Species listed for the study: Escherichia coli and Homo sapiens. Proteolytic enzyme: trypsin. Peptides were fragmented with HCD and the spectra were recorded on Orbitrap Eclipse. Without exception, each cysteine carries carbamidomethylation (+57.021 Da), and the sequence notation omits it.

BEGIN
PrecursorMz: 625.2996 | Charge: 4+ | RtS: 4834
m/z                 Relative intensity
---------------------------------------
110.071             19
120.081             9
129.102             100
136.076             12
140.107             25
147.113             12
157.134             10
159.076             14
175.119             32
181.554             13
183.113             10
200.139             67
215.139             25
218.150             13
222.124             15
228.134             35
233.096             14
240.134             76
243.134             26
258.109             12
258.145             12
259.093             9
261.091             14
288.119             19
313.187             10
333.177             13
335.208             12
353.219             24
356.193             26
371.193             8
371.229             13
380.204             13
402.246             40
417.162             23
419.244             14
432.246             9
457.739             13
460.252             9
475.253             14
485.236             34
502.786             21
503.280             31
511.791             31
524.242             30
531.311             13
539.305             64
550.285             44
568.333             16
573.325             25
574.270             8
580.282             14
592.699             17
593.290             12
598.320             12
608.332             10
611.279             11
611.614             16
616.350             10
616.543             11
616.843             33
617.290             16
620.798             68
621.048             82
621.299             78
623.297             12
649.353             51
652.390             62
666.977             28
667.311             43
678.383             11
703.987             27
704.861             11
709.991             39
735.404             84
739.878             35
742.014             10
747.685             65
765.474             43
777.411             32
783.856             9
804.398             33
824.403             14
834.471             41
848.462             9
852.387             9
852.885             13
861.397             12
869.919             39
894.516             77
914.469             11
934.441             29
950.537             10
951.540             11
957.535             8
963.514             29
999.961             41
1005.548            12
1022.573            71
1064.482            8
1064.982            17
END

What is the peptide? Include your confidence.
EKLEMEMEAARHEHQVMLMR
Estimated confidence: confident

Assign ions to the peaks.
[(621.05, "prec-NH3^4"), (621.30, "prec-NH3^4 M+1"), (240.13, "b2-H2O"), (620.80, "prec-H2O^4"), (747.69, "y18^3"), (649.35, "y5"), (550.29, "y4"), (667.31, "y16^3 M+1"), (999.96, "y16^2"), (869.92, "y14^2"), (709.99, "y17^3"), (739.88, "y12^2"), (804.40, "y13^2"), (175.12, "y1"), (777.41, "y6"), (934.44, "y15^2"), (666.98, "y16^3"), (353.22, "b3-H2O"), (110.07, "H immonium"), (1064.98, "y17^2 M+1"), (419.24, "y3"), (580.28, "y14^3"), (852.89, "b14-NH3^2"), (371.23, "b3"), (457.74, "y7^2"), (623.30, "y15^3"), (258.15, "b2"), (861.40, "b14^2"), (914.47, "y7"), (852.39, "b14-H2O^2"), (783.86, "b13-H2O^2"), (1064.48, "y17^2")]
Probably co-isolated: TGEEVGFVVDAK, charge 2, m/z 625.82; its peaks: y1 147.11, b2 159.08, y2 218.15, b3 288.12, y3 333.18, b4 417.16, y4 432.25, y5 531.31, y6 678.38, y7 735.40, y8 834.47, y9 963.51